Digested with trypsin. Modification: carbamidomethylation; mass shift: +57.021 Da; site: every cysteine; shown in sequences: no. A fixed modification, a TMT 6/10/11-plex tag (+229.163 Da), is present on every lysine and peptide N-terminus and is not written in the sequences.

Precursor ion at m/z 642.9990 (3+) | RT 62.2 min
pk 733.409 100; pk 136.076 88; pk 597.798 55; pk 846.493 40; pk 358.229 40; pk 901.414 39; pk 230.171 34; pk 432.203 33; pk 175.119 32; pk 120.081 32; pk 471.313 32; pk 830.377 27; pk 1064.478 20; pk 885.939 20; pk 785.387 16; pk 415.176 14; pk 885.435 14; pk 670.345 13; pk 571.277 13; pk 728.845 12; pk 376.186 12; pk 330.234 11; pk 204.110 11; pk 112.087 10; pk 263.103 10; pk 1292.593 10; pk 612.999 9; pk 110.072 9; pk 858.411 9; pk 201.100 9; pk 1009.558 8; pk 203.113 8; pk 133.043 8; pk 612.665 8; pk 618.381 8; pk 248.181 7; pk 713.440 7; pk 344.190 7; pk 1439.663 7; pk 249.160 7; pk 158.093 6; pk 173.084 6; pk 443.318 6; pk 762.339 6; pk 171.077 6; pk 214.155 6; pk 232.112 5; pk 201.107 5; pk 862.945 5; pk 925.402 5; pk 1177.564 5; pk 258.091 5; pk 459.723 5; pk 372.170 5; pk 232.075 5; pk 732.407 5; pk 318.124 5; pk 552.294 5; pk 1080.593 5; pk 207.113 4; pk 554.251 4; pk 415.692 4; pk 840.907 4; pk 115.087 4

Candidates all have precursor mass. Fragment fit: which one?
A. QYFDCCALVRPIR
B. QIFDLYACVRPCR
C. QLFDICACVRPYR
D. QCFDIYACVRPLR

Candidate B, QIFDLYACVRPCR.

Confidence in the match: 99%
Annotated peaks:
  175.119 y1
  432.203 y3
  344.190 y5^2+
  459.723 y7^2+
  597.798 y9^2+
  728.845 y11^2+
  785.387 y12^2+
  358.229 b1
  471.313 b2
  618.381 b3
  733.409 b4
  846.493 b5
  1009.558 b6
  1080.593 b7
  158.093 y1-17
  318.124 y2-17
  415.176 y3-17
  571.277 y4-17
  670.345 y5-17
  830.377 y6-17
  415.692 y6-17^2+
  901.414 y7-17
  1064.478 y8-17
  1177.564 y9-17
  1292.593 y10-17
  1439.663 y11-17
  330.234 a1
  443.318 a2
  232.075 int(AC)
  258.091 int(PC)
  263.103 int(FD)
  376.186 int(IFD)
  112.087 immonium R-17
  120.081 immonium F
  133.043 immonium C(cam)
  136.076 immonium Y
  230.171 tag ion